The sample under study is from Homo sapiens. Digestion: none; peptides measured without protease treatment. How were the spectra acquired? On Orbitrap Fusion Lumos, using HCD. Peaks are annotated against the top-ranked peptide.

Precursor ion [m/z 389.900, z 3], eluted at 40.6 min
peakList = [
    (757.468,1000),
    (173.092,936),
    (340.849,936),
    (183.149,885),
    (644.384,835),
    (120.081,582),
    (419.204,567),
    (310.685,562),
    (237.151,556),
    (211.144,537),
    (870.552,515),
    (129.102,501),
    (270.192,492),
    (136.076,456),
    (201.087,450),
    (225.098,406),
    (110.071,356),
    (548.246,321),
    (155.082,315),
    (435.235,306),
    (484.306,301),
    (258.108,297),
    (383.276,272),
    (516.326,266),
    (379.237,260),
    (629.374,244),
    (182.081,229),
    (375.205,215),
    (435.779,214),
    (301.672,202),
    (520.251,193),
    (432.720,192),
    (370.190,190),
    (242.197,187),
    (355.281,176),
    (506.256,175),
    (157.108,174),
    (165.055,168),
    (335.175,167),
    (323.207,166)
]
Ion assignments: y(4) = 516.326; y(5) +Q = 644.384; y(6) +I = 757.468; y(6)++ = 379.237; y(7) +L = 870.552; y(7)++ = 435.779; y(8)++ +P = 484.306; y(8)+++ = 323.207; b(2) +AE = 201.087; y(1)-H2O = 129.102; a(2) = 173.092
Suggested sequence: AEPLIQNVRK [confident]
PTMs: none
Formula: C51H90N16O15
Matched intensity: 34%
Bonds covered: 5 of 9
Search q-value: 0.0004
Source protein: Carbamoyl-phosphate synthase [ammonia], mitochondrial (CPS1, P31327)
Taxon: Homo sapiens
Neutral mass: 1166.678 Da